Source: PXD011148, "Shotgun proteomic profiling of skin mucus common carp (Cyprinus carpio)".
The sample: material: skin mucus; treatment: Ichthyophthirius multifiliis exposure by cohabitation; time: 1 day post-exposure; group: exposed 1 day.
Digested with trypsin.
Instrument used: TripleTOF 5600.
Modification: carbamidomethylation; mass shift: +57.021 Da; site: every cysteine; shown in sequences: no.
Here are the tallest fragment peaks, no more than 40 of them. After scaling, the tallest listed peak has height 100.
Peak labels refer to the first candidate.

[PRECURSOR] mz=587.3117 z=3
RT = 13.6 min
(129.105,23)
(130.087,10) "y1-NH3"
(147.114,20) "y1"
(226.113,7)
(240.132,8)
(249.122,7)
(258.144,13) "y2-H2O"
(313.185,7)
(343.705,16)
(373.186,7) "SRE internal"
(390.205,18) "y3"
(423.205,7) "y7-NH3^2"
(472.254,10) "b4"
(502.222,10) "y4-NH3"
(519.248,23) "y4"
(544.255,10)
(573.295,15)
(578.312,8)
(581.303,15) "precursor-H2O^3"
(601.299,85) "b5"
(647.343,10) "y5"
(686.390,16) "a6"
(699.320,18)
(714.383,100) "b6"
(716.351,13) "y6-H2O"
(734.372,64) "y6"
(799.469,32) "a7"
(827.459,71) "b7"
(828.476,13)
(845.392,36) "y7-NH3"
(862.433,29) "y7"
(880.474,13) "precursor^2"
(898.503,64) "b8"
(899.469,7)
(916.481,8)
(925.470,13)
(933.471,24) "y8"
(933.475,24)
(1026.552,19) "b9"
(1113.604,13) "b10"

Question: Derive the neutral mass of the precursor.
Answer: M = (m/z − 1.00728) × 3 = 1758.913 Da.

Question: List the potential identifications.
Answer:
1. VSREEILAQSKENEK - 99%

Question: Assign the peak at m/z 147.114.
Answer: For m/z 147.114, the assignment is y1: the last residue (K), charge 1+.

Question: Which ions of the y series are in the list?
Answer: y1, y3, y4, y5, y6, y7 and y8.